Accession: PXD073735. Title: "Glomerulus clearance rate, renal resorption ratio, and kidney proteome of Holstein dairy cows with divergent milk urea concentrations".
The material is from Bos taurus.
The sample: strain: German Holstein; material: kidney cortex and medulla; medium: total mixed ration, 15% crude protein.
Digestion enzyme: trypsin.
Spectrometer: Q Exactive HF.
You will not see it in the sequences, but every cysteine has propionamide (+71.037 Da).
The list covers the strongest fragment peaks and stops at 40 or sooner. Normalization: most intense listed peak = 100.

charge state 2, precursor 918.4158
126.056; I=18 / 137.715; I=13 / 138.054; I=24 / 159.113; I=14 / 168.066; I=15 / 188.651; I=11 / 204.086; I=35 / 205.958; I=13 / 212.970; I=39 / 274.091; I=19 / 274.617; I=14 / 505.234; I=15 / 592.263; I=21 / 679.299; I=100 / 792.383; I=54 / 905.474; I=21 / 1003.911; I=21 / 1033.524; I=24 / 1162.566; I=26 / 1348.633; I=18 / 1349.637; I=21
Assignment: SVDGEGEEQLISSSENR
Confidence: confident
Modified residues: none
Molecular formula: C72H118N22O34
Theoretical neutral mass: 1834.8181 Da
Precursor mass error: -0.6 ppm
Source protein: non-specific serine/threonine protein kinase (SLK, G3X696)
Residues: 616-632
Order taken from the database: S1-E5, G6-E7, S14-R17
Interpreted peaks: 679.299 y6+, 792.383 y7+, 1162.566 y10+, 1033.524 y9+, 1349.637 y12+ isotope, 905.474 y8+, 592.263 y5+, 1348.633 y12+, 505.234 y4+, 159.113 a2+